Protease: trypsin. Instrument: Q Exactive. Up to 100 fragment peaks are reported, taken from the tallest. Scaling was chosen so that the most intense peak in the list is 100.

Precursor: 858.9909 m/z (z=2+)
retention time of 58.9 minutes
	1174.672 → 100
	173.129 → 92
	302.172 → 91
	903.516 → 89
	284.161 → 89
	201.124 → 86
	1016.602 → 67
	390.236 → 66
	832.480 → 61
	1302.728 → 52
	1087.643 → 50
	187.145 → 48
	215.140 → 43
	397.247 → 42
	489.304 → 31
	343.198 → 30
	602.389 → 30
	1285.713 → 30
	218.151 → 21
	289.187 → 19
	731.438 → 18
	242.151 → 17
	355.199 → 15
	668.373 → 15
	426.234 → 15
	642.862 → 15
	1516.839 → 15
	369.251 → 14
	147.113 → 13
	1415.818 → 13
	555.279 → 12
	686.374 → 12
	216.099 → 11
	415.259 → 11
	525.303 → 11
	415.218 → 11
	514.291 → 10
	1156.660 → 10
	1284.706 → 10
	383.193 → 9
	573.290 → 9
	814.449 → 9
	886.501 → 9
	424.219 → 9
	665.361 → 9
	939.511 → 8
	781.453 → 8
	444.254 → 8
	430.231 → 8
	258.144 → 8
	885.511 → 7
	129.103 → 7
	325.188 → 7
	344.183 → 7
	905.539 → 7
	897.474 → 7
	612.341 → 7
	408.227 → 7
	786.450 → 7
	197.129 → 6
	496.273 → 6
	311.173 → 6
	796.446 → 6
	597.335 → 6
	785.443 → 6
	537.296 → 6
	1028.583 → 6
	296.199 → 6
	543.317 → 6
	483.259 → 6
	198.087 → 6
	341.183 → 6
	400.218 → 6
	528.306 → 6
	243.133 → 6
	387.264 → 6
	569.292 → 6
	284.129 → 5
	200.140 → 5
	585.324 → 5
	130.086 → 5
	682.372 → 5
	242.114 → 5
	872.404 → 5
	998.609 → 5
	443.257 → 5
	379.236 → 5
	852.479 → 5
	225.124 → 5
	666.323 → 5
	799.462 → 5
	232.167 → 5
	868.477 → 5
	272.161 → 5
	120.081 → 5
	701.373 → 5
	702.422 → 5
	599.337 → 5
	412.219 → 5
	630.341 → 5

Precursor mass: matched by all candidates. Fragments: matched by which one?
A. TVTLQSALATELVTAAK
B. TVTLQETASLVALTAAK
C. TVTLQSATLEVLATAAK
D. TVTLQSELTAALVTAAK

Choice A, TVTLQSALATELVTAAK. Looking at matched b and y ions, we get 20 for A, 12 for B, 16 for C and 16 for D.

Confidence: 99%
Ions assigned: y1 at 147.113 | y2 at 218.151 | y3 at 289.187 | y4 at 390.236 | y5 at 489.304 | y6 at 602.389 | y7 at 731.438 | y8 at 832.480 | y9 at 903.516 | y10 at 1016.602 | y11 at 1087.643 | y12 at 1174.672 | y13 at 1302.728 | y14 at 1415.818 | b2 at 201.124 | b3 at 302.172 | b4 at 415.259 | b5 at 543.317 | b6 at 630.341 | b9 at 885.511 | y1-H2O at 129.103 | y1-NH3 at 130.086 | y2-H2O at 200.140 | y3-NH3 at 272.161 | y8-NH3^2+ at 408.227 | y9-NH3 at 886.501 | y9-H2O^2+ at 443.257 | y12-H2O at 1156.660 | y13-H2O at 1284.706 | y13-NH3 at 1285.713 | y13-H2O^2+ at 642.862 | y16-H2O^2+ at 799.462 | b3-H2O at 284.161 | b4-H2O at 397.247 | b5-H2O at 525.303 | b6-H2O at 612.341 | b9-NH3 at 868.477 | a2 at 173.129 | a4 at 387.264 | internal-TL-CO at 187.145 | internal-TL-H2O at 197.129 | internal-QS-H2O at 198.087 | internal-TL at 215.140 | internal-QS at 216.099 | internal-EL-H2O at 225.124 | internal-LQ at 242.151 | internal-EL at 243.133 | internal-TLQ-H2O at 325.188 | internal-TLQ at 343.198 | internal-TEL at 344.183 | internal-LQSA at 400.218 | internal-LATE at 415.218 | internal-TLQS at 430.231